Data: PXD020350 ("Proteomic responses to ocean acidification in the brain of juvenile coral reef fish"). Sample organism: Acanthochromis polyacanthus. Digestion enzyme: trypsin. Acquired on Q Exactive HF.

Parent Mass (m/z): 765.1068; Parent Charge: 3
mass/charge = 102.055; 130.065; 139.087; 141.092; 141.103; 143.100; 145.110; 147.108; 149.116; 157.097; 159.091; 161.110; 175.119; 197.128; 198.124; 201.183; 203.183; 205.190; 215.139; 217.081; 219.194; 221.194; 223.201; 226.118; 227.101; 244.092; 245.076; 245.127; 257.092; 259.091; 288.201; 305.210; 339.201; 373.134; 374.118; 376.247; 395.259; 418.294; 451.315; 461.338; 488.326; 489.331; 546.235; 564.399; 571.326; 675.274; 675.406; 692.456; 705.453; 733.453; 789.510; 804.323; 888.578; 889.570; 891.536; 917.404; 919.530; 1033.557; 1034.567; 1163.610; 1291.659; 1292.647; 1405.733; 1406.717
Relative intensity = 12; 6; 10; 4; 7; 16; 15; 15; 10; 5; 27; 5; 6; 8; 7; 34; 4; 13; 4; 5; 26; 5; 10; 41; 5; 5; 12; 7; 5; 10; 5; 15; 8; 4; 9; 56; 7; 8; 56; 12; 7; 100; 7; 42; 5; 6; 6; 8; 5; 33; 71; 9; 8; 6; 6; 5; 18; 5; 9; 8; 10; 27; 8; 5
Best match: (+304.21)-ALPFWN(+0.98)EEIVPQIK(+304.21) [98%]
PTMs: an iTRAQ 8-plex tag on the N-terminus, deamidation on N6 and an iTRAQ 8-plex tag on K14
Elemental formula: C95[13C]14H169N23[15N]2O28
Theoretical neutral mass: 2292.2979 Da
Mass error: +0.3 ppm
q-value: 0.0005
Measured neutral mass: 2292.299 Da
Residues whose order the peaks leave open: P3-F4
Fragment annotation: b2 (489.331), y4 (789.510), y1 (451.315), b1 (376.247), y2 (564.399), PQ internal (226.118), b4 (733.453), b8 (1292.647), imm(W) (159.091), b5 (919.530), intact tag (305.210), N(+0.98)E internal (245.076), imm(E) (102.055), a2 (461.338), EE internal (259.091), b6 (1034.567), N(+0.98)EE internal (374.118), b9 (1405.733), VP internal (197.128), PQI internal (339.201), y3 (692.456), y5 (888.578), b7 (1163.610), PQ-CO internal (198.124), y4(2+) (395.259), PF internal (245.127), PFWN(+0.98) internal (546.235), PFWN(+0.98)E internal (675.274), a5 (891.536), a4 (705.453), N(+0.98)E-CO internal (217.081)